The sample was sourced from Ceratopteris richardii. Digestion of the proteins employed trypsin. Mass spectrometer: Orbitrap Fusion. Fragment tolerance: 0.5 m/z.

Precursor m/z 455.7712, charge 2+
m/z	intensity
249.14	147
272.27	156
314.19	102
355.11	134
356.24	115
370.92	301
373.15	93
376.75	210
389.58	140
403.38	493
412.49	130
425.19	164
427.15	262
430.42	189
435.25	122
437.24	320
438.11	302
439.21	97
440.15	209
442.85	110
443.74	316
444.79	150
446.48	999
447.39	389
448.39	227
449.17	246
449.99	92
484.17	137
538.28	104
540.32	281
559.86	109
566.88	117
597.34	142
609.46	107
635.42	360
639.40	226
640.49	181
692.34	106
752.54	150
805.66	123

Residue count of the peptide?
The peptide has 9 residues.

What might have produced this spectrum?
SAIVLLAHS
Reliability: 0.99
Alternatives: none

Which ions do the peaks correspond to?
b3 = 272.27, y3 = 314.19, y7(2+) = 376.75, b8(2+) or y8-18(2+) = 403.38, y8(2+) = 412.49, y4 = 427.15, parent-18(2+) = 446.48, b5 = 484.17, y5 = 540.32, b6 = 597.34, y6 = 639.40, y7 = 752.54

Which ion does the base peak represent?
The peak at m/z 446.48 is parent-18(2+): the whole peptide after loss of water.

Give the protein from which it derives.
isoamylase (KP509_09G069700, A0A8T2U800), residues 766 to 774.

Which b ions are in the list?
b3, b5 and b6.